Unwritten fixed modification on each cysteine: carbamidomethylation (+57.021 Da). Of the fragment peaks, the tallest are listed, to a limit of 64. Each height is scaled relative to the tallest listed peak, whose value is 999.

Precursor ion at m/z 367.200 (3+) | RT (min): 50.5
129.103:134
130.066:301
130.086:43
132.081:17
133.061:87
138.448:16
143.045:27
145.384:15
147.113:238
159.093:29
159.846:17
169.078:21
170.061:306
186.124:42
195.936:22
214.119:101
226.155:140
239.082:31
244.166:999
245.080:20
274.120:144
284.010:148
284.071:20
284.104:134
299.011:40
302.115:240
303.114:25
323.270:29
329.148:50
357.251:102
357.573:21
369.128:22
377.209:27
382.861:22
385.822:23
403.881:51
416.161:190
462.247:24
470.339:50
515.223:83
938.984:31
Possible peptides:
- DWNVDLIPK [very high]
Modifications: none
Molecular formula: C51H78N12O15
Calculated mass: 1098.5710 Da
Matched intensity: 67%
Backbone bonds with an ion: 7 of 8
Neutral mass: 1098.578 Da
Labelled peaks:
y1 +K	147.113
y2 +P	244.166
y3 +I	357.251
y4 +L	470.339
b2 +DW	302.115
b3 +N	416.161
b4 +V	515.223
y1-18	129.103
y1-17	130.086
y2-18	226.155
b2-18	284.104
a2	274.120
internal NV-28	186.124
internal NV	214.119
internal NVD	329.148
imm(W)	159.093

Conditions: Sample from Homo sapiens. For digestion, trypsin was used. Ions fragmented via HCD.